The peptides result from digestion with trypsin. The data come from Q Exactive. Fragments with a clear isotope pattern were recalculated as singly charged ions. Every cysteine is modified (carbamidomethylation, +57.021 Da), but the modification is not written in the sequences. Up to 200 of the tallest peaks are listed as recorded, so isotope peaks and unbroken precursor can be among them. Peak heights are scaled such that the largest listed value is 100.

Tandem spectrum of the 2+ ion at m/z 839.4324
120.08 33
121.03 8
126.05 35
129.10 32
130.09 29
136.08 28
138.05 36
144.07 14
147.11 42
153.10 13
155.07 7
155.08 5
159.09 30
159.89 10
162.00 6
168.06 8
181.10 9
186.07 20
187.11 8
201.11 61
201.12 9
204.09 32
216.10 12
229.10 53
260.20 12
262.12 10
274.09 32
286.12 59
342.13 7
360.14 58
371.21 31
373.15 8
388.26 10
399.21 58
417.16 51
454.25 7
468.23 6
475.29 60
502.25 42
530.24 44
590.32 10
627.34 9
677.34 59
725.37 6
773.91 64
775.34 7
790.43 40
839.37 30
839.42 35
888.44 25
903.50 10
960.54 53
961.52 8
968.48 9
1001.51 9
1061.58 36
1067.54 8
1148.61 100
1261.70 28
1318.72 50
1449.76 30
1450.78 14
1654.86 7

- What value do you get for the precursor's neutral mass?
  1676.850 Da, calculated as (m/z − 1.00728) × 2.

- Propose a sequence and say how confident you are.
  MPMGLSTGIISDSQIK (99%)

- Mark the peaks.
  1148.61 [y11], 773.91 [y15++], 201.11 [a2], 475.29 [y4], 286.12 [internal-PMG], 677.34 [y6], 399.21 [internal-PMGL], 360.14 [b3], 960.54 [y9], 229.10 [b2], 417.16 [b4], 1318.72 [y13], 530.24 [b5], 502.25 [a5], 147.11 [y1], 790.43 [y7], 1061.58 [y10], 129.10 [y1-H2O], 1449.76 [y14], 130.09 [y1-NH3], 1261.70 [y12], 888.44 [b9], 260.20 [y2], 216.10 [internal-SQ], 590.32 [y5], 388.26 [y3], 1001.51 [b10], 201.12 [internal-LS], 342.13 [b3-H2O], 775.34 [b8]

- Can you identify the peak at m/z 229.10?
  What appears at m/z 229.10 is b2, namely the first 2 residues (MP), charge 1+.

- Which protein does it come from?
  Coagulation factor V (F5, P12259), residues 1909 to 1924.